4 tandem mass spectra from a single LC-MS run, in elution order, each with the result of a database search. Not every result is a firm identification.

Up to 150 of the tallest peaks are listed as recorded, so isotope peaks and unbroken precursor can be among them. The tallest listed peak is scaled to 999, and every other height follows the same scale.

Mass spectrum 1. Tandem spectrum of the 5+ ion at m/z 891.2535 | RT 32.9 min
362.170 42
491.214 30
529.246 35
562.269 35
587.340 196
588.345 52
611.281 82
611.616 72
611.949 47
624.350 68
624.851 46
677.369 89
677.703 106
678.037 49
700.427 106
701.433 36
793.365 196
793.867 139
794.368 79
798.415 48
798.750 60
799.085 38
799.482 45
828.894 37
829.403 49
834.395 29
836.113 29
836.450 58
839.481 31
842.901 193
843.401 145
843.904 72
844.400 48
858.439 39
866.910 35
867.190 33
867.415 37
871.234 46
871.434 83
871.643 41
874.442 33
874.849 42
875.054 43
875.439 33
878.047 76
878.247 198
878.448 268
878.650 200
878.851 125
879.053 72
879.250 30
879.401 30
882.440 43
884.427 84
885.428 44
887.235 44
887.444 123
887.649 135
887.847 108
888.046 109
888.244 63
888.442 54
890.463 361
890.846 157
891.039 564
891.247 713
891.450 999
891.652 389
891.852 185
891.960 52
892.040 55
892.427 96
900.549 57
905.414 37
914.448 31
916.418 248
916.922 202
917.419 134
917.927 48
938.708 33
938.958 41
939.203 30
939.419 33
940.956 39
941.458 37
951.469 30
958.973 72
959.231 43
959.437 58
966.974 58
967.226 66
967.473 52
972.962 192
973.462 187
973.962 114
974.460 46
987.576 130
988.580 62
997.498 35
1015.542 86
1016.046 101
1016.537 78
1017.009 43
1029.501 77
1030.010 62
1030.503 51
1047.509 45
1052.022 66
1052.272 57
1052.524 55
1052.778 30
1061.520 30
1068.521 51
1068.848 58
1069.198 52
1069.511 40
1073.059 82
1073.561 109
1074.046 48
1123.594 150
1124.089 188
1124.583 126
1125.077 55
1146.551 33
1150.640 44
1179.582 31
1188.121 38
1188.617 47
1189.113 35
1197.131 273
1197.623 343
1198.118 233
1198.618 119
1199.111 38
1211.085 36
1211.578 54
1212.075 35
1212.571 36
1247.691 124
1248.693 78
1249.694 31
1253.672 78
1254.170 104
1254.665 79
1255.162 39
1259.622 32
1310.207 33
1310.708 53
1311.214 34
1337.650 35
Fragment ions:
- 587.340: y5
- 700.427: y6 +L
- 799.482: y7 +V
- 900.549: y8 +T
- 987.576: y9 +S
- 1150.640: y10 +Y
- 1247.691: y11 +P
- 624.350: y11²⁺
- 839.481: y15²⁺
- 1015.542: y19²⁺
- 677.369: y19³⁺
- 1073.059: y20²⁺ +D
- 1123.594: y21²⁺ +T
- 1197.131: y22²⁺ +F
- 798.415: y22³⁺
- 1253.672: y23²⁺ +I
- 836.113: y23³⁺
- 1310.207: y24²⁺ +I
- 362.170: b3 +VFD
- 491.214: b4 +E
- 905.414: b8
- 1061.520: b9 +R
- 793.365: b14²⁺
- 529.246: b14³⁺
- 842.901: b15²⁺ +V
- 562.269: b15³⁺
- 916.418: b16²⁺ +M[+15.9949]
- 611.281: b16³⁺
- 972.962: b17²⁺ +I
- 1029.501: b18²⁺ +I
- 1211.085: b21²⁺ +FTD
- 879.401: b24³⁺ +GGT
- 1068.521: b29³⁺
- 1188.121: y22-H2O²⁺
- 834.395: b15-NH3²⁺
- 878.047: precursor-CH4SO⁵⁺
- 887.235: precursor-H2O⁵⁺
- 887.444: precursor-NH3⁵⁺
- 890.846: precursor⁵⁺
- 588.345: y5 M+1
- 611.616: b16³⁺ M+1
- 611.949: b16³⁺ M+2
- 624.851: y11²⁺ M+1
- 677.703: y19³⁺ M+1
- 678.037: y19³⁺ M+2
- 701.433: y6 M+1
- 793.867: b14²⁺ M+1
- 794.368: b14²⁺ M+2
- 798.750: y22³⁺ M+1
- 799.085: y22³⁺ M+2
- 836.450: y23³⁺ M+1
- 843.401: b15²⁺ M+1
- 843.904: b15²⁺ M+2
- 844.400: b15²⁺ M+3
- 878.247: precursor-CH4SO⁵⁺ M+1
- 878.448: precursor-CH4SO⁵⁺ M+2
- 878.650: precursor-CH4SO⁵⁺ M+3
- 887.649: precursor-NH3⁵⁺ M+1
- 887.847: precursor-NH3⁵⁺ M+2
- 888.046: precursor-NH3⁵⁺ M+3
- 891.039: precursor⁵⁺ M+1
- 891.247: precursor⁵⁺ M+2
- 891.450: precursor⁵⁺ M+3
- 916.922: b16²⁺ M+1
- 917.419: b16²⁺ M+2
- 917.927: b16²⁺ M+3
- 973.462: b17²⁺ M+1
- 973.962: b17²⁺ M+2
- 974.460: b17²⁺ M+3
- 988.580: y9 M+1
- 1016.046: y19²⁺ M+1
- 1030.010: b18²⁺ M+1
- 1030.503: b18²⁺ M+2
- 1068.848: b29³⁺ M+1
- 1073.561: y20²⁺ M+1
- 1124.089: y21²⁺ M+1
- 1124.583: y21²⁺ M+2
- 1125.077: y21²⁺ M+3
- 1188.617: y22-H2O²⁺ M+1
- 1189.113: y22-H2O²⁺ M+2
- 1197.623: y22²⁺ M+1
- 1198.118: y22²⁺ M+2
- 1198.618: y22²⁺ M+3
- 1211.578: b21²⁺ M+1
- 1212.075: b21²⁺ M+2
- 1212.571: b21²⁺ M+3
- 1248.693: y11 M+1
- 1249.694: y11 M+2
- 1254.170: y23²⁺ M+1
- 1254.665: y23²⁺ M+2
- 1255.162: y23²⁺ M+3
- 1310.708: y24²⁺ M+1
- 1311.214: y24²⁺ M+2
Possible peptides:
1. VFDEKNGDRPESPNVM[+15.9949]IIFTDGGTHKSSKPYSTVLPTLEK selected as M+2	very high
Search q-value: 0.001; Observed mass: 4451.231 Da (M+2 peak); Residues whose order the peaks leave open: V1-D3, K5-D8, P10-N14, G22-T24, K26-K29, P36-K40

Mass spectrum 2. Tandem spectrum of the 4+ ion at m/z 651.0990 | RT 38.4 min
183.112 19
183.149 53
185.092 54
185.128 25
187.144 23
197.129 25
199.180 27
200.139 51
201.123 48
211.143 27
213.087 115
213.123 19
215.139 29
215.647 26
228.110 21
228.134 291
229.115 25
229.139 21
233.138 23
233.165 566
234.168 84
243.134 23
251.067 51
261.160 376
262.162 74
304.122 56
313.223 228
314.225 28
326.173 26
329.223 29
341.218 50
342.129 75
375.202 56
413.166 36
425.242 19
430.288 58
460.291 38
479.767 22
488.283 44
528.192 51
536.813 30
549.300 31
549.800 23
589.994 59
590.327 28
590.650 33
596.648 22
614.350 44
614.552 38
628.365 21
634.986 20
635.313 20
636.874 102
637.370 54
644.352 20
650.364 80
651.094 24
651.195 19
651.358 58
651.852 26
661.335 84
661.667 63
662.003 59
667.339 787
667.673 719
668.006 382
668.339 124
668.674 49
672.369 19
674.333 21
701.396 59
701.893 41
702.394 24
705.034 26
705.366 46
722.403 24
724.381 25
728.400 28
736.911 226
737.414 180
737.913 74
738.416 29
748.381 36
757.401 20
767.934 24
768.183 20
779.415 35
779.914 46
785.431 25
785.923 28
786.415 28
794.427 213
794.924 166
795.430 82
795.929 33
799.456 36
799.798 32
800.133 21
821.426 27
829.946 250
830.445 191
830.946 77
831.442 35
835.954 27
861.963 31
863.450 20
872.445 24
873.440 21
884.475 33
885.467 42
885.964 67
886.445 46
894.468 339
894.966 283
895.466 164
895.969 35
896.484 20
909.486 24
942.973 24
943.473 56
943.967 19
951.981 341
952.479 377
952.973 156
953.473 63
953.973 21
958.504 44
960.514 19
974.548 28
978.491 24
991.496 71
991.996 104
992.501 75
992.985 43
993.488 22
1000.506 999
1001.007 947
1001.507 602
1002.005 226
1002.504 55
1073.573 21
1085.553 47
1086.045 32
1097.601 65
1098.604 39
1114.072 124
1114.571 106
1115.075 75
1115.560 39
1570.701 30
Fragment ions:
- 430.288: y3 +RVR
- 215.647: y3²⁺
- 536.813: y9²⁺
- 636.874: y11²⁺ +SI
- 701.396: y12²⁺ +E
- 736.911: y13²⁺ +A
- 794.427: y14²⁺ +D
- 829.946: y15²⁺ +A
- 894.468: y16²⁺ +E
- 596.648: y16³⁺
- 951.981: y17²⁺ +D
- 634.986: y17³⁺
- 1000.506: y18²⁺ +P
- 667.339: y18³⁺
- 705.034: y19³⁺ +L
- 1085.553: y20²⁺ +G
- 1114.072: y21²⁺ +G
- 261.160: b2 +IF
- 488.283: b5 +IGG
- 628.365: y11-NH3²⁺
- 728.400: y13-NH3²⁺
- 785.431: y14-H2O²⁺
- 785.923: y14-NH3²⁺
- 821.426: y15-NH3²⁺
- 885.467: y16-H2O²⁺
- 885.964: y16-NH3²⁺
- 942.973: y17-H2O²⁺
- 943.473: y17-NH3²⁺
- 991.496: y18-H2O²⁺
- 991.996: y18-NH3²⁺
- 233.165: a2
- 460.291: a5
- 183.112: internal SI-H2O
- 183.149: internal LP-CO
- 185.092: internal PD-CO
- 185.128: internal LA
- 201.123: internal SI
- 211.143: internal LP
- 213.087: internal PD
- 228.134: internal IGG
- 326.173: internal LPD
- 341.218: internal IGGL
- 342.129: internal PDE
- 375.202: internal FIGG
- 413.166: internal PDEA
- 528.192: internal PDEAD
- 229.139: internal IGG M+1
- 234.168: a2 M+1
- 262.162: b2 M+1
- 637.370: y11²⁺ M+1
- 667.673: y18³⁺ M+1
- 668.006: y18³⁺ M+2
- 668.339: y18³⁺ M+3
- 701.893: y12²⁺ M+1
- 702.394: y12²⁺ M+2
- 705.366: y19³⁺ M+1
- 737.414: y13²⁺ M+1
- 737.913: y13²⁺ M+2
- 738.416: y13²⁺ M+3
- 794.924: y14²⁺ M+1
- 795.430: y14²⁺ M+2
- 795.929: y14²⁺ M+3
- 830.445: y15²⁺ M+1
- 830.946: y15²⁺ M+2
- 831.442: y15²⁺ M+3
- 894.966: y16²⁺ M+1
- 895.466: y16²⁺ M+2
- 895.969: y16²⁺ M+3
- 943.967: y17-NH3²⁺ M+1
- 952.479: y17²⁺ M+1
- 952.973: y17²⁺ M+2
- 953.473: y17²⁺ M+3
- 992.501: y18-NH3²⁺ M+1
- 1001.007: y18²⁺ M+1
- 1001.507: y18²⁺ M+2
- 1002.005: y18²⁺ M+3
- 1086.045: y20²⁺ M+1
- 1114.571: y21²⁺ M+1
- 1115.075: y21²⁺ M+2
Possible peptides:
1. IFIGGLPDEADAESIKQSLADRVR selected as M+1	very high
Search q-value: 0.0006; Observed mass: 2600.367 Da (M+1 peak); Residues whose order the peaks leave open: I1-F2, S14-I15, K16-D21, R22-R24

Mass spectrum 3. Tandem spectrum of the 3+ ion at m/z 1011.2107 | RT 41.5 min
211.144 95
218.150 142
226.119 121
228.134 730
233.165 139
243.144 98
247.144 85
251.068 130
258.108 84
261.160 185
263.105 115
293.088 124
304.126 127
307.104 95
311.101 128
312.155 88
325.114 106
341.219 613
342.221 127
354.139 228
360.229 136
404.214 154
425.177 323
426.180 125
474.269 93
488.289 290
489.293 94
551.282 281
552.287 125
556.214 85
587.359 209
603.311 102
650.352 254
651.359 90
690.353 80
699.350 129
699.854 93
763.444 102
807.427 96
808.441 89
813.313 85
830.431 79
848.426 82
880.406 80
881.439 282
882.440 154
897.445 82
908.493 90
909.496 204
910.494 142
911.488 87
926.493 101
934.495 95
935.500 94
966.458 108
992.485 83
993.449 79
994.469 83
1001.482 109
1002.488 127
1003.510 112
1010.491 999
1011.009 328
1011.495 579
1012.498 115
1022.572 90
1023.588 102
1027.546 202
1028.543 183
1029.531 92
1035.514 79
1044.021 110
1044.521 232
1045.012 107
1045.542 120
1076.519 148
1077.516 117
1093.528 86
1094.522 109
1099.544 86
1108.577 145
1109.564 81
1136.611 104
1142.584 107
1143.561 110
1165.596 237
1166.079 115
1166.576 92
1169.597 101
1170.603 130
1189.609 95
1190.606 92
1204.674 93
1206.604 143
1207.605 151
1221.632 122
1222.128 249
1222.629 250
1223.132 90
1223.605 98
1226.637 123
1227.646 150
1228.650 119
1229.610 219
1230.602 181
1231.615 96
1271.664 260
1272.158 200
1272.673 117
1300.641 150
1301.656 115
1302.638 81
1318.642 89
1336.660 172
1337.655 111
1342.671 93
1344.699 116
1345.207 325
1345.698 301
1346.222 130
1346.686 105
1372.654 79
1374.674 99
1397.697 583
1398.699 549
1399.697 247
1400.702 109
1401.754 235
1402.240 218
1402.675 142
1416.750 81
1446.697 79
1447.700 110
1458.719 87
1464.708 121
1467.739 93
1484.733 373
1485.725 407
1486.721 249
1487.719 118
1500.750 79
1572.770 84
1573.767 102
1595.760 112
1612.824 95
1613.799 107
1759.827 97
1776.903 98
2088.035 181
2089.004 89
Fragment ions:
- 218.150: y2 +AK
- 404.214: y4 +GE
- 551.282: y5 +F
- 650.352: y6 +V
- 763.444: y7 +I
- 926.493: y8 +Y
- 1027.546: y9 +T
- 1142.584: y10 +D
- 1229.610: y11 +S
- 1300.641: y12 +A
- 1397.697: y13 +P
- 699.350: y13²⁺
- 1484.733: y14 +S
- 1612.824: y15 +K
- 1044.021: y19²⁺
- 1165.596: y21²⁺ +N[+0.9840]K
- 1222.128: y22²⁺ +I
- 1271.664: y23²⁺ +V
- 1345.207: y24²⁺ +F
- 1401.754: y25²⁺ +L
- 228.134: b2 +NI
- 341.219: b3 +L
- 488.289: b4 +F
- 587.359: b5 +V
- 908.493: y8-H2O
- 690.353: y13-H2O²⁺
- 1035.514: y19-NH3²⁺
- 1099.544: y20-NH3²⁺
- 1023.588: b9-NH3
- 808.441: b14-NH3²⁺
- 233.165: internal LF-CO
- 247.144: internal FV
- 258.108: internal GEA
- 261.160: internal LF
- 312.155: internal PDV
- 360.229: internal LFV
- 603.311: internal PDVYK
- 342.221: b3 M+1
- 489.293: b4 M+1
- 552.287: y5 M+1
- 651.359: y6 M+1
- 699.854: y13²⁺ M+1
- 909.496: y8-H2O M+1
- 910.494: y8-H2O M+2
- 1028.543: y9 M+1
- 1044.521: y19²⁺ M+1
- 1222.629: y22²⁺ M+1
- 1223.132: y22²⁺ M+2
- 1272.158: y23²⁺ M+1
- 1345.698: y24²⁺ M+1
- 1398.699: y13 M+1
- 1399.697: y13 M+2
- 1400.702: y13 M+3
- 1485.725: y14 M+1
- 1486.721: y14 M+2
- 1487.719: y14 M+3
Possible peptides:
1. NILFVIN[+0.9840]KPDVYKSPASDTYIVFGEAK selected as M+2	low
2. NILFVINKPDVYKSPASDTYIVFGEAK selected as M+3	very low
Deamidation and a 13C precursor both add about 1 Da.
Observed mass: 3030.610 Da (M+2 peak)

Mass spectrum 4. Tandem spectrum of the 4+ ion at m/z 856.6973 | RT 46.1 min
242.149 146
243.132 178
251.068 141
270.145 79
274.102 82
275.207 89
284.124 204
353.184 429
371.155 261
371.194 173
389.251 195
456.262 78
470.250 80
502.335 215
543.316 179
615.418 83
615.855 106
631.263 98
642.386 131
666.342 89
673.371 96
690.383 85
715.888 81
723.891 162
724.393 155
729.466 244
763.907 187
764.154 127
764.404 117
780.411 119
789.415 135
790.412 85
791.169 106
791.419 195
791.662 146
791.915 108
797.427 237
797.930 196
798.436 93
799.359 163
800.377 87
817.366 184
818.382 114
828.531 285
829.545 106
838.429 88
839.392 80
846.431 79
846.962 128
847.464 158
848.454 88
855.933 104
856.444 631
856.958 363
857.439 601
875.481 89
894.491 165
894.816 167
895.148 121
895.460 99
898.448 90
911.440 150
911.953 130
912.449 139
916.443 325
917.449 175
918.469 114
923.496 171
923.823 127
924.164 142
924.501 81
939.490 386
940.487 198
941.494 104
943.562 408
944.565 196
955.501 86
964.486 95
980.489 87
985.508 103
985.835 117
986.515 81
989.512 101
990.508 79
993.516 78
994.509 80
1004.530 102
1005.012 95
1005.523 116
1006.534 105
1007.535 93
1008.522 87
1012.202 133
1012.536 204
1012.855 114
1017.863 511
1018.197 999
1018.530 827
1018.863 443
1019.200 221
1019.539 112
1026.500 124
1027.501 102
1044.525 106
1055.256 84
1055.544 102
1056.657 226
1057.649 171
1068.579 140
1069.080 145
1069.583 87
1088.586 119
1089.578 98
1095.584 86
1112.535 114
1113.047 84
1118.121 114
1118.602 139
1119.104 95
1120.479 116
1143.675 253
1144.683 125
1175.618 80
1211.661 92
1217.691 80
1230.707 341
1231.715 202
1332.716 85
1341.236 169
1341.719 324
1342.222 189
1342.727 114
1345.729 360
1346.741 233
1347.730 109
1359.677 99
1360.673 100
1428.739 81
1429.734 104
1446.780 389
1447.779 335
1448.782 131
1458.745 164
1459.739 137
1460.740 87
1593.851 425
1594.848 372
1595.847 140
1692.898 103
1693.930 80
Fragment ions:
- 275.207: y2 +KK
- 389.251: y3 +N
- 502.335: y4 +L
- 615.418: y5 +I
- 729.466: y6 +N
- 828.531: y7 +V
- 943.562: y8 +D
- 1056.657: y9 +L
- 1143.675: y10 +S
- 1230.707: y11 +S
- 615.855: y11²⁺
- 1345.729: y12 +D
- 673.371: y12²⁺
- 1446.780: y13 +T
- 723.891: y13²⁺
- 1593.851: y14 +F
- 797.427: y14²⁺
- 1692.898: y15 +V
- 846.962: y15²⁺
- 1004.530: y18²⁺ +DSL
- 1068.579: y19²⁺ +K
- 1118.121: y20²⁺ +V
- 1341.236: y24²⁺
- 894.491: y24³⁺
- 923.496: y25³⁺ +S
- 985.508: y27³⁺ +GE
- 1017.863: y28³⁺ +P
- 243.132: b2 +EI
- 371.194: b3 +Q
- 1429.734: y13-NH3
- 1332.716: y24-NH3²⁺
- 353.184: b3-H2O
- 800.377: b15-NH3²⁺
- 242.149: internal IQ
- 274.102: internal GES
- 284.124: internal PGE
- 371.155: internal PGES
- 724.393: y13²⁺ M+1
- 797.930: y14²⁺ M+1
- 798.436: y14²⁺ M+2
- 847.464: y15²⁺ M+1
- 923.823: y25³⁺ M+1
- 924.164: y25³⁺ M+2
- 924.501: y25³⁺ M+3
- 944.565: y8 M+1
- 985.835: y27³⁺ M+1
- 1018.197: y28³⁺ M+1
- 1018.530: y28³⁺ M+2
- 1018.863: y28³⁺ M+3
- 1069.080: y19²⁺ M+1
- 1069.583: y19²⁺ M+2
- 1144.683: y10 M+1
- 1231.715: y11 M+1
- 1346.741: y12 M+1
- 1447.779: y13 M+1
- 1448.782: y13 M+2
- 1594.848: y14 M+1
- 1595.847: y14 M+2
Possible peptides:
1. EIQPGESPYSVVKDSLVFTDSSLDVNILNKK selected as M+2	very high
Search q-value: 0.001; Observed mass: 3422.760 Da (M+2 peak); Residues whose order the peaks leave open: E1-I2, G5-E6, P8-V11, D14-L16

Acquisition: The biological material was derived from Pocillopora acuta. Recorded for this sample: material: whole larvae (pool of 10); time: planula larva. Proteins were proteolysed with trypsin. Note that the data were acquired on Q Exactive HF with HCD fragmentation.